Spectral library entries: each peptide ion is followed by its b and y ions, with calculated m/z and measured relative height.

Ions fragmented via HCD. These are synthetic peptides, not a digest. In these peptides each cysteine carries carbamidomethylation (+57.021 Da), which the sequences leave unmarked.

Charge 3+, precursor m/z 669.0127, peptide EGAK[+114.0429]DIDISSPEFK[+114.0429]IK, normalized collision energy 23
147.113  5 y1
187.071  1 b2
258.108  1 b3
260.197  3 y2
422.196  3 b7^2
438.253  88 y6^2
478.738  7 b8^2
481.769  28 y7^2
500.246  2 b4
502.335  5 y3
522.254  6 b9^2
525.285  12 y8^2
565.770  3 b10^2
581.827  6 y9^2
615.273  1 b5
639.340  3 y10^2
649.403  10 y4
695.882  1 y11^2
728.357  4 b6
753.396  2 y12^2
778.446  8 y5
843.384  27 b7
873.421  3 b14^2
874.465  4 y13^2
875.499  100 y6
909.983  1 y14^2
929.963  3 b15^2
956.468  13 b8
962.531  27 y7
1043.500  8 b9
1049.563  36 y8
1130.532  12 b10
1162.647  2 y9

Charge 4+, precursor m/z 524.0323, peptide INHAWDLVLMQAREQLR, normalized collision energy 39
175.119  27 y1
288.203  5 y2
365.193  12 b3
386.725  3 y6^2
416.262  3 y3
436.230  11 b4
450.754  11 y7^2
516.274  42 y8^2
545.304  7 y4
572.816  100 y9^2
622.351  34 y10^2
678.893  8 y11^2
736.406  5 y12^2
737.337  26 b6
829.446  4 y13^2
850.421  12 b7
949.489  3 b8

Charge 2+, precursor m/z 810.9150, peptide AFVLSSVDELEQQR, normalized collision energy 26
175.119  8 y1
219.113  62 b2
303.178  11 y2
318.181  100 b3
431.236  18 y3
518.297  11 b5
552.270  2 y9^2
560.279  29 y4
595.786  3 y10^2
605.329  5 b6
652.328  11 y11^2
673.363  19 y5
701.862  6 y12^2
704.398  3 b7
802.405  24 y6
819.425  2 b8
917.432  78 y7
948.467  4 b9
1016.501  34 y8
1061.551  3 b10
1103.533  54 y9
1190.565  95 y10
1303.649  34 y11
1402.717  6 y12

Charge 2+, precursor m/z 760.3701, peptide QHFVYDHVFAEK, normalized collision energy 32
147.113  42 y1
266.125  61 b2
276.155  32 y2
347.193  53 y3
413.193  47 b3
464.209  5 b7^2
494.261  100 y4
504.743  26 y8^2
512.262  5 b4
513.743  3 b8^2
593.329  26 y5
627.811  5 y10^2
675.325  3 b5
687.317  5 b11^2
696.341  18 y11^2
730.388  55 y6
790.352  3 b6
845.415  26 y7
927.411  5 b7
1008.479  71 y8
1026.479  3 b8
1107.547  47 y9
1254.615  66 y10

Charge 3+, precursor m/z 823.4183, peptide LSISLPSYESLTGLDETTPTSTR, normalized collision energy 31
175.119  26 y1
201.123  63 b2
281.153  10 y5^2
314.207  11 b3
363.199  7 y3
401.239  22 b4
514.324  8 b5
561.299  100 y5
662.347  39 y6
763.394  41 y7
892.437  29 y8
977.966  11 y18^2
1007.464  57 y9
1120.548  14 y10
1177.570  49 y11
1278.617  39 y12
1391.701  9 y13
1478.733  10 y14

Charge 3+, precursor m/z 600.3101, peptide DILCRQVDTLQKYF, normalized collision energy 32
166.086  41 y1
229.118  100 b2
329.150  30 y2
342.202  14 b3
349.697  4 y5^2
393.700  6 b6^2
443.234  6 b7^2
457.245  49 y3
551.271  7 b9^2
585.303  26 y4
649.349  8 y10^2
658.334  13 b5
698.387  11 y5
729.364  29 y11^2
785.906  61 y12^2
786.393  80 b6
799.435  16 y6
817.422  6 b13^2
842.448  3 y13^2
885.461  10 b7
914.462  17 y7
1000.488  10 b8
1013.530  2 y8
1101.536  8 b9
1214.620  3 b10
1342.678  3 b11